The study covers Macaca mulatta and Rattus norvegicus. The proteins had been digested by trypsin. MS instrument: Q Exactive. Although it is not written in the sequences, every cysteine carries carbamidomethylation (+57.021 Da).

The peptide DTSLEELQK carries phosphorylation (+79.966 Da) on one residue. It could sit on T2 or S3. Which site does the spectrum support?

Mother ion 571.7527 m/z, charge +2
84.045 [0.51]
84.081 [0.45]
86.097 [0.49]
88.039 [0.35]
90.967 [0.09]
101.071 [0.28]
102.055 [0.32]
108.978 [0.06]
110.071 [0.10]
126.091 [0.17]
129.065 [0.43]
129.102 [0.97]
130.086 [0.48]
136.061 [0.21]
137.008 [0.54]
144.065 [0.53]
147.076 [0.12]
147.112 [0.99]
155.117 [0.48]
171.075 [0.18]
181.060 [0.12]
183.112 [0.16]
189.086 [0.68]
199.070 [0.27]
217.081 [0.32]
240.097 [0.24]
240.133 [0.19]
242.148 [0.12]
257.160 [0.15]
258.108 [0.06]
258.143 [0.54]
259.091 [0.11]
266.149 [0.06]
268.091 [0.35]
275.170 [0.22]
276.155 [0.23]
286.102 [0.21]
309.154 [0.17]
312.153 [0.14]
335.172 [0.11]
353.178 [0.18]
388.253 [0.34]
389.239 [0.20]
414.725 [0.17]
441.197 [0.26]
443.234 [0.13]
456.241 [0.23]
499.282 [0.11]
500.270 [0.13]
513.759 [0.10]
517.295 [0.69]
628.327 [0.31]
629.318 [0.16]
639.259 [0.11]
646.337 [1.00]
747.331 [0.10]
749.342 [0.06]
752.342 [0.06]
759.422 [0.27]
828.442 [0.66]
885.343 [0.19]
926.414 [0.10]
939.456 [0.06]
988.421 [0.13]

The signal assigned to b2 at 217.081 and y7 at 926.414 is compatible with S3 and not with T2. Answer: S3 (DTS(+79.97)LEELQK).

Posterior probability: 0.99
Fragment annotation:
imm. E-H2O	84.045
imm. K-NH3	84.081
imm. L/I	86.097
a1	88.039
imm. Q	101.071
imm. E	102.055
y1-H2O	129.102
y1-NH3	130.086
y1	147.112
a2	189.086
b2-H2O	199.070
b2	217.081
int. LQ	242.148
y2-H2O	257.160
y2-NH3	258.143
int. EE	259.091
y2	275.170
b3-H3PO4	286.102
y3	388.253
y7-H3PO4²⁺	414.725
y4-H2O	499.282
y4-NH3	500.270
y4	517.295
y5-H2O	628.327
y5	646.337
y6	759.422
y7-H3PO4	828.442
y7	926.414